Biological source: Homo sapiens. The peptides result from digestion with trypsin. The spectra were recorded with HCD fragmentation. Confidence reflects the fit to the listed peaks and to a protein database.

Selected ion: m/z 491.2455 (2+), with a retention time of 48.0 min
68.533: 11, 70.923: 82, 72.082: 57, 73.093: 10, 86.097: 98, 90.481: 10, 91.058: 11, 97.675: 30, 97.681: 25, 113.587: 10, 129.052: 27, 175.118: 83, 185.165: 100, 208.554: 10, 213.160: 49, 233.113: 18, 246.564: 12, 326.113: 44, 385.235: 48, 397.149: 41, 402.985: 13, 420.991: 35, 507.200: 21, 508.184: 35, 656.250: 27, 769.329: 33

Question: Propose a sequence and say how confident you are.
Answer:
1) VIIMQAC(triox)R: 90%

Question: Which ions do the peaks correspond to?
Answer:
* 175.12 = y(1)
* 326.11 = y(2)
* 397.15 = y(3)
* 656.25 = y(5)
* 769.33 = y(6)
* 213.16 = b(2)
* 507.20 = y(4)-H2O
* 508.18 = y(4)-NH3
* 185.17 = a(2)
* 72.08 = imm V
* 86.10 = imm L/I

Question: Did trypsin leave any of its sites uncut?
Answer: No missed cleavages.

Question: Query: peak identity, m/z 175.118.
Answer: m/z 175.118 represents y(1), namely the last residue (R), charge 1+.